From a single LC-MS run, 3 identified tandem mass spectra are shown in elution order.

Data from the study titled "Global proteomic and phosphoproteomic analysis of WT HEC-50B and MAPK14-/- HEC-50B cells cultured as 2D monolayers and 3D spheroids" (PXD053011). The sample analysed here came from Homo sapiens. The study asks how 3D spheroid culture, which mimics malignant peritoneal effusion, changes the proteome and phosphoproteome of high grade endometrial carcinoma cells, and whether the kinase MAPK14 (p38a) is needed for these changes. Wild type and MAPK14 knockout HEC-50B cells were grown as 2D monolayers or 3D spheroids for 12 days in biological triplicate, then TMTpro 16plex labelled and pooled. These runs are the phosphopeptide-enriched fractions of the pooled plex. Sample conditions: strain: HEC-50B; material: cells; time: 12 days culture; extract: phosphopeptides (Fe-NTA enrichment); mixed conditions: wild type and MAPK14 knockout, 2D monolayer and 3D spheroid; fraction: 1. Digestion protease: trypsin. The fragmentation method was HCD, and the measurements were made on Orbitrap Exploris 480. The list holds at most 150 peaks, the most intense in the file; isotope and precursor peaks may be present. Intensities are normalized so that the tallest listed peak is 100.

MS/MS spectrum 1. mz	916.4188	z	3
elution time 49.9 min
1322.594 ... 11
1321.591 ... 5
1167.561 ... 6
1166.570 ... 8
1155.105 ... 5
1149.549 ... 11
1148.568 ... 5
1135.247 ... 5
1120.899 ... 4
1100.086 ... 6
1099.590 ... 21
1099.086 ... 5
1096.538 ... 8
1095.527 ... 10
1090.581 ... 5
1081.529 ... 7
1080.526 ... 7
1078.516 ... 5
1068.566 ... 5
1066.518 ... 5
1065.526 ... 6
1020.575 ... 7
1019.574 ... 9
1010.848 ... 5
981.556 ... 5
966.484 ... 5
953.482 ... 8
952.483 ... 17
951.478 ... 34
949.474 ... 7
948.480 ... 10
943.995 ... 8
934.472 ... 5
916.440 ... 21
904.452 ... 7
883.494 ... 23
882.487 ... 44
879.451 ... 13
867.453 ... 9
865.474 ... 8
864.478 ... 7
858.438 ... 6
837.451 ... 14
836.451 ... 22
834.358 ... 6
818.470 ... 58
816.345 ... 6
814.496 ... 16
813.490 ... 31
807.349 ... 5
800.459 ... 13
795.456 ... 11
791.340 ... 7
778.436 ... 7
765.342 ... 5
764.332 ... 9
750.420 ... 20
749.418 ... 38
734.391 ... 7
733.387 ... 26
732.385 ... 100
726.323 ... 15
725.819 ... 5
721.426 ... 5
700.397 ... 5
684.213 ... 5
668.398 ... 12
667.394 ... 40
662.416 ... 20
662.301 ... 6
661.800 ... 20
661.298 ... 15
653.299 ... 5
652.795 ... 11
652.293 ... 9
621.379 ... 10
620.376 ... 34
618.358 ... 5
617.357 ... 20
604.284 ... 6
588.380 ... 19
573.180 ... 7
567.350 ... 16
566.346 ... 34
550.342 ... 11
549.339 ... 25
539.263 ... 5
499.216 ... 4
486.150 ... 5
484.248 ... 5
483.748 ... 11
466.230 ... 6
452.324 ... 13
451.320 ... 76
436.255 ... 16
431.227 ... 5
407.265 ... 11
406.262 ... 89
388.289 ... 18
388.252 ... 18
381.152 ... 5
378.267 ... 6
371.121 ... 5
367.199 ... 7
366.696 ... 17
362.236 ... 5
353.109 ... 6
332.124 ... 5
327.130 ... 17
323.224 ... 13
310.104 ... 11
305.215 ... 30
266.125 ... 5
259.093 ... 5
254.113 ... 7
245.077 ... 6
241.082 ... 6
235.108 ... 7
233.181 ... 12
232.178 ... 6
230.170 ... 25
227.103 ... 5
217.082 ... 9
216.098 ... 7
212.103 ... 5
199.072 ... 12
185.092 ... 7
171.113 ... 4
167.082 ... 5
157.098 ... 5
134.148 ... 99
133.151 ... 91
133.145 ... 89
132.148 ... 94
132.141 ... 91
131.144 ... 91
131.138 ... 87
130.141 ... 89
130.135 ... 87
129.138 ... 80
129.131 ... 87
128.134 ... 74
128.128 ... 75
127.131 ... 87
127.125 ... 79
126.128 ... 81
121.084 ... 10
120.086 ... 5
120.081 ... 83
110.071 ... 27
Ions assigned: 451.32 (y1 +K[TMTpro]), 566.35 (y2 +D), 667.39 (y3 +T), 795.46 (y4 +Q), 882.49 (y5 +S), 981.56 (y6 +V), 436.26 (b1 +[TMTpro]-M), 549.34 (b2 +L), 620.38 (b3 +A), 749.42 (b4 +E), 836.45 (b5 +S), 951.48 (b6 +D), 1080.53 (b7 +E), 864.48 (y5-18), 1149.55 (b8-98), 1321.59 (b10-98), 721.43 (a4), 305.22 (whole tag), 126.13 (reporter), 127.13 (reporter), 127.13 (reporter), 128.13 (reporter), 128.13 (reporter), 129.13 (reporter), 129.14 (reporter), 130.14 (reporter), 130.14 (reporter), 131.14 (reporter), 131.14 (reporter), 132.14 (reporter), 132.15 (reporter), 133.15 (reporter), 133.15 (reporter), 134.15 (reporter), 452.32 (y1 13C), 550.34 (b2 13C), 567.35 (y2 13C), 621.38 (b3 13C), 668.40 (y3 13C), 750.42 (b4 13C), 837.45 (b5 13C), 865.47 (y5-18 13C), 883.49 (y5 13C), 952.48 (b6 13C), 953.48 (b6 13C2), 1081.53 (b7 13C), 1322.59 (b10-98 13C)
Match: [TMTpro]-MLAESDES[Phospho]GDEESVSQTDK[TMTpro] as its M+2 isotope (secure)
Molecular formula: C96[13C]14H180N23[15N]4O49PS | Matched intensity: 62% | Protein: Oxysterol-binding protein 1 (OSBP, P22059) | Protein positions: 186-204

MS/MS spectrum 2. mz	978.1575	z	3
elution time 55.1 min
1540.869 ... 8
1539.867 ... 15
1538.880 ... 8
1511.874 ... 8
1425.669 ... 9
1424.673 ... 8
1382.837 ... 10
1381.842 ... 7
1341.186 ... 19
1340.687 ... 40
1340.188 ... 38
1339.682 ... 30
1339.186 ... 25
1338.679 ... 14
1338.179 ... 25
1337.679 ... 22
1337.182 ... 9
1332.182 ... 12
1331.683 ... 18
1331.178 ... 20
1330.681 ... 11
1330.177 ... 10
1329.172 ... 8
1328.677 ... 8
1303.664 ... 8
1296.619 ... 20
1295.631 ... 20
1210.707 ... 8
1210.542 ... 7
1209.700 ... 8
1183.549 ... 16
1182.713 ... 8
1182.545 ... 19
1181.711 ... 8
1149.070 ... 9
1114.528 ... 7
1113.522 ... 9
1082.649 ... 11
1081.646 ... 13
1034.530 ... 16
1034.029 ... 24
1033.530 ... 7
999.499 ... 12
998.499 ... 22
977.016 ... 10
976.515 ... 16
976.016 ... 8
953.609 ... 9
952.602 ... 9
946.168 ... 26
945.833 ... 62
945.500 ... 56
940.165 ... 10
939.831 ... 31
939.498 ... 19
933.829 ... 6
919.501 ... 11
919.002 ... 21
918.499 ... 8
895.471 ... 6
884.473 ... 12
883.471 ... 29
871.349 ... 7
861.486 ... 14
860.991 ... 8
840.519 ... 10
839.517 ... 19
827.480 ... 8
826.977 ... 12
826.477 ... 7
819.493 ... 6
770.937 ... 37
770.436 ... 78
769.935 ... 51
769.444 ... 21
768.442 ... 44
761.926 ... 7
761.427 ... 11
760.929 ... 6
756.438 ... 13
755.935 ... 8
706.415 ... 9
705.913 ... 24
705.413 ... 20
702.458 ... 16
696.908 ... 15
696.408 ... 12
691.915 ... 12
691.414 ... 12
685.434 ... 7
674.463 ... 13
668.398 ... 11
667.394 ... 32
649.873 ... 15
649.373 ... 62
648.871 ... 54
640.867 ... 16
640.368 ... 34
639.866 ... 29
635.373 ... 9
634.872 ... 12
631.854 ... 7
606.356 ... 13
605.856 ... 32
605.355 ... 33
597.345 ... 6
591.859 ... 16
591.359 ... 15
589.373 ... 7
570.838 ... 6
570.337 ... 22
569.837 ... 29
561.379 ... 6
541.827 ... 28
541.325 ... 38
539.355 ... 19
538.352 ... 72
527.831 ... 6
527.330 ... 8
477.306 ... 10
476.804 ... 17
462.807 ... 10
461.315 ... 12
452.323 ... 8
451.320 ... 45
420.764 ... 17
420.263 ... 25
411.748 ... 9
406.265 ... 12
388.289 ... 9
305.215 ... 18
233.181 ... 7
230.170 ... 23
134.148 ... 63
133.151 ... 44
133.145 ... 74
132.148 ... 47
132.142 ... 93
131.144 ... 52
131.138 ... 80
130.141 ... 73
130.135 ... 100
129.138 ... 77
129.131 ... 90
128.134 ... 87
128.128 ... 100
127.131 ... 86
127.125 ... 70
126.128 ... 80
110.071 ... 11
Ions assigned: 451.32 (y1 +K[TMTpro]), 538.35 (y2 +S), 667.39 (y3 +E), 768.44 (y4 +T), 883.47 (y5 +D), 998.50 (y6 +D), 1113.52 (y7 +D), 461.32 (b1 +[TMTpro]-R), 589.37 (b2 +Q), 702.46 (b3 +L), 839.52 (b4 +H), 420.26 (b4^2), 952.60 (b5 +L), 476.80 (b5^2), 1081.65 (b6 +E), 541.33 (b6^2), 569.84 (b7^2 +G), 1209.70 (b8 +A), 605.36 (b8^2), 648.87 (b9^2 +S), 705.41 (b10^2 +L), 769.94 (b11^2 +E), 826.48 (b12^2 +L), 1182.55 (y8-98), 1295.63 (y9-98), 1424.67 (y10-98), 685.43 (b3-17), 411.75 (b4-17^2), 639.87 (b9-18^2), 696.41 (b10-18^2), 760.93 (b11-18^2), 761.43 (b11-17^2), 860.99 (b13-98^2), 918.50 (b14-98^2), 976.02 (b15-98^2), 1033.53 (b16-98^2), 561.38 (a2), 674.46 (a3), 1181.71 (a8), 110.07 (immonium H), 305.22 (whole tag), 126.13 (reporter), 127.13 (reporter), 127.13 (reporter), 128.13 (reporter), 128.13 (reporter), 129.13 (reporter), 129.14 (reporter), 130.14 (reporter), 130.14 (reporter), 131.14 (reporter), 131.14 (reporter), 132.14 (reporter), 132.15 (reporter), 133.15 (reporter), 133.15 (reporter), 134.15 (reporter), 420.76 (b4^2 13C), 452.32 (y1 13C), 477.31 (b5^2 13C), 539.36 (y2 13C), 541.83 (b6^2 13C), 570.34 (b7^2 13C), 570.84 (b7^2 13C2), 605.86 (b8^2 13C), 606.36 (b8^2 13C2), 640.37 (b9-18^2 13C), 640.87 (b9-18^2 13C2), 649.37 (b9^2 13C), 649.87 (b9^2 13C2), 668.40 (y3 13C), 696.91 (b10-18^2 13C), 705.91 (b10^2 13C), 706.42 (b10^2 13C2), 761.93 (b11-17^2 13C), 769.44 (y4 13C), 770.44 (b11^2 13C), 770.94 (b11^2 13C2), 826.98 (b12^2 13C), 827.48 (b12^2 13C2), 840.52 (b4 13C), 861.49 (b13-98^2 13C), 884.47 (y5 13C), 919.00 (b14-98^2 13C), 919.50 (b14-98^2 13C2), 953.61 (b5 13C), 976.52 (b15-98^2 13C), 977.02 (b15-98^2 13C2), 999.50 (y6 13C), 1034.03 (b16-98^2 13C), 1034.53 (b16-98^2 13C2), 1082.65 (b6 13C), 1114.53 (y7 13C), 1182.71 (a8 13C), 1183.55 (y8-98 13C), 1210.71 (b8 13C), 1425.67 (y10-98 13C)
Match: [TMTpro]-RQLHLEGASLELS[Phospho]DDDTESK[TMTpro] as its M+1 isotope (secure)
Molecular formula: C108[13C]14H202N29[15N]4O47P | Matched intensity: 77% | Protein: Myosin-10 (MYH10, P35580) | Protein positions: 1944-1963

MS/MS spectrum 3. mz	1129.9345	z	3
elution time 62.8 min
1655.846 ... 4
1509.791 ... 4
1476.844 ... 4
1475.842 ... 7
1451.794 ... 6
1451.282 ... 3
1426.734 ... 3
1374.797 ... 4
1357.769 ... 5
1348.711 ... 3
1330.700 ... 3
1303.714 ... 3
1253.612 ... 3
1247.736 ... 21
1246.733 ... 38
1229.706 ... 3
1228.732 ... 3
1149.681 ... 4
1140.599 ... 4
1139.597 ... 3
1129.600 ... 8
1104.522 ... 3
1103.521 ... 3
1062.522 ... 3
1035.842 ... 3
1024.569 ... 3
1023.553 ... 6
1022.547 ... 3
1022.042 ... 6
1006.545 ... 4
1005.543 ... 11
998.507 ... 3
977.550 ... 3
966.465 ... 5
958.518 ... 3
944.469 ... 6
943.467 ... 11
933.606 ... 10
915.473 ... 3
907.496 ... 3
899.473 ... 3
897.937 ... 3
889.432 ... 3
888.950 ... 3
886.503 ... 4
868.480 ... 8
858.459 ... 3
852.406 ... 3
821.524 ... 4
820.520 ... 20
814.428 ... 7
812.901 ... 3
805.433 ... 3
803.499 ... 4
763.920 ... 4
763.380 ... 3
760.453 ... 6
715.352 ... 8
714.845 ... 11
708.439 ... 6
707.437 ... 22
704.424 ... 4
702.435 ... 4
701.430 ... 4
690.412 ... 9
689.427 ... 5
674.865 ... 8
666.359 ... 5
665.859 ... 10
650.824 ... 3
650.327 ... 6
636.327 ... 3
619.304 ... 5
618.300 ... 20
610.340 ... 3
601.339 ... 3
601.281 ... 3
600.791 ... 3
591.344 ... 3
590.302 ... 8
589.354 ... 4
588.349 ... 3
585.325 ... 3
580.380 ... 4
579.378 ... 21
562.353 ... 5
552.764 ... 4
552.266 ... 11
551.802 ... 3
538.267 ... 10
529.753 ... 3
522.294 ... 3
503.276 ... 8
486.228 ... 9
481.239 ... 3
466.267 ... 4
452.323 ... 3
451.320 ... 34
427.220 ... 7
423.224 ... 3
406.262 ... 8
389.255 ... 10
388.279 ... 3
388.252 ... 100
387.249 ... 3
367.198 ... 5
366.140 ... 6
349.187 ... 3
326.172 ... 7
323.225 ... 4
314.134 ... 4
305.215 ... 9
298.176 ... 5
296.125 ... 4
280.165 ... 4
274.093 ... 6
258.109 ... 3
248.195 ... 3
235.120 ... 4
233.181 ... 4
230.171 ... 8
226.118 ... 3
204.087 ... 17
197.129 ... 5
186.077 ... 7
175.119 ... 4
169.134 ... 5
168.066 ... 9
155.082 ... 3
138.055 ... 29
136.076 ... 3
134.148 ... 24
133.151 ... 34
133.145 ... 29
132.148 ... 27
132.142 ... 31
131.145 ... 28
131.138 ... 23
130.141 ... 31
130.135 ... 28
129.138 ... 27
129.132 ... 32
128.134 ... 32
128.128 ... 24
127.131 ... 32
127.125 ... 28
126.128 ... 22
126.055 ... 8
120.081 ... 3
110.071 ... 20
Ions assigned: 451.32 (y1 +K[TMTpro]), 579.38 (y2 +Q), 707.44 (y3 +Q), 820.52 (y4 +L), 933.61 (y5 +L), 1149.68 (y7 +SE), 1246.73 (y8 +P), 1374.80 (y9 +Q), 1475.84 (y10 +T), 1303.71 (y21^2), 1451.28 (y24^2 +PPT), 486.23 (b1 +[TMTpro]-T[Phospho]), 966.47 (b6), 1103.52 (b7 +H), 552.27 (b7^2), 600.79 (b8^2 +P), 650.33 (b9^2 +V), 714.85 (b10^2 +E), 763.38 (b11^2 +P), 812.90 (b12^2 +V), 562.35 (y2-17), 689.43 (y3-18), 690.41 (y3-17), 803.50 (y4-17), 1228.73 (y8-18), 1229.71 (y8-17), 1357.77 (y9-17), 868.48 (b6-98), 1005.54 (b7-98), 503.28 (b7-98^2), 551.80 (b8-98^2), 601.34 (b9-98^2), 1330.70 (b10-98), 665.86 (b10-98^2), 763.92 (b12-98^2), 897.94 (b14-18^2), 907.50 (b15-98^2), 1022.04 (b17-98^2), 1062.52 (b17-17^2), 1129.60 (precursor^3), 169.13 (int(PV-28)), 197.13 (int(PV)), 226.12 (int(QP)), 235.12 (int(HP)), 280.17 (int(PVT-18)), 296.13 (int(PSE-18)), 298.18 (int(PVT)), 314.13 (int(PSE)), 326.17 (int(PVE)), 367.20 (int(PPTA)), 423.22 (int(PVEP)), 427.22 (int(EPVT)), 481.24 (int(PPTAN)), 522.29 (int(PVEPV)), 585.33 (int(PVTSVT)), 618.30 (int(PPTANH)), 110.07 (immonium H), 305.22 (whole tag), 126.13 (reporter), 127.13 (reporter), 127.13 (reporter), 128.13 (reporter), 128.13 (reporter), 129.13 (reporter), 129.14 (reporter), 130.14 (reporter), 130.14 (reporter), 131.14 (reporter), 131.15 (reporter), 132.14 (reporter), 132.15 (reporter), 133.15 (reporter), 133.15 (reporter), 134.15 (reporter), 452.32 (y1 13C), 552.76 (b7^2 13C), 580.38 (y2 13C), 619.30 (int(PPTANH) 13C), 650.82 (b9^2 13C), 666.36 (b10-98^2 13C), 708.44 (y3 13C), 715.35 (b10^2 13C), 821.52 (y4 13C), 1006.55 (b7-98 13C), 1022.55 (b17-98^2 13C), 1104.52 (b7 13C), 1247.74 (y8 13C), 1451.79 (y24^2 13C), 1476.84 (y10 13C)
Match: [TMTpro]-T[Phospho]PPTANHPVEPVTSVTQPSELLQQK[TMTpro] as its M+1 isotope (secure)
Molecular formula: C134[13C]14H243N34[15N]4O49P | Matched intensity: 70% | Protein: Protein transport protein Sec24B (SEC24B, O95487) | Protein positions: 329-353